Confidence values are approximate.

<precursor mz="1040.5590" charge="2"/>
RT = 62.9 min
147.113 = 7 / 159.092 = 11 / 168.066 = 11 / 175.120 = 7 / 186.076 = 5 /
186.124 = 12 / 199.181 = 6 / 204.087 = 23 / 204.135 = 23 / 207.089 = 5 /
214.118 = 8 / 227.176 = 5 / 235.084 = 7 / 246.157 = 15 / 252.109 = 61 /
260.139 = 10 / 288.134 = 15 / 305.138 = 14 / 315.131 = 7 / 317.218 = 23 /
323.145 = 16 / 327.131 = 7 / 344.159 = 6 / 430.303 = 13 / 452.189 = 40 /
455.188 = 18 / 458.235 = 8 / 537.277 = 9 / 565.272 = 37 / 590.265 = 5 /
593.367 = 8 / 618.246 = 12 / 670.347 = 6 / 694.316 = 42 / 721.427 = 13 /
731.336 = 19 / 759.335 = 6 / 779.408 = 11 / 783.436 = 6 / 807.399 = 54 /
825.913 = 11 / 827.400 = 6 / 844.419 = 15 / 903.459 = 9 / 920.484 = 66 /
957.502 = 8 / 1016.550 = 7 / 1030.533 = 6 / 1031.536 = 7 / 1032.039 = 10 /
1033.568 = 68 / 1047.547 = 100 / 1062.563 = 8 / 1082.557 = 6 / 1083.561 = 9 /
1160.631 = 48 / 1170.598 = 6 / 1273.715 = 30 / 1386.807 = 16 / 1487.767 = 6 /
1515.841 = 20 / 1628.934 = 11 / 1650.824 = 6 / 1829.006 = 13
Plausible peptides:
  HNAEIEIILPNDQYLLGK (99%)
Molecular formula: C94H150N24O29; Matched intensity: 79%; Source protein: Apolipophorin (PSYICH_LOCUS3168, A0A9P0CET2); Protein positions: 1529-1546; Order not fixed by the main ion series: H1-N2, P10-D12
Ions assigned: 1047.55 (y9), 1033.57 (b9), 920.48 (b8), 252.11 (b2), 807.40 (b7), 1160.63 (y10), 694.32 (b6), 452.19 (b4), 565.27 (b5), 1273.72 (y11), 204.14 (y2), 317.22 (y3), 1515.84 (y13), 731.34 (int PNDQYL), 455.19 (int PNDQ), 323.15 (b3), 1386.81 (y12), 305.14 (b3-H2O), 1829.01 (y16), 430.30 (y4), 721.43 (y6), 186.12 (y2-H2O), 825.91 (b14²⁺), 779.41 (a7), 1628.93 (y14), 1032.04 (parent-NH3²⁺), 903.46 (b8-NH3), 537.28 (a5), 593.37 (y5), 1016.55 (b9-NH3), 147.11 (y1), 327.13 (int PND), 315.13 (int NAE), 235.08 (b2-NH3), 1650.82 (b14), 199.18 (int II-CO), 227.18 (int II)

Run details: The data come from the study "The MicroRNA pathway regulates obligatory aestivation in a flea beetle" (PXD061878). Organism of origin: Psylliodes chrysocephalus. Sample conditions: material: whole body, adult females (pool of 4). Digestion enzyme: trypsin. Fragment spectra were generated by HCD and measured on Q Exactive.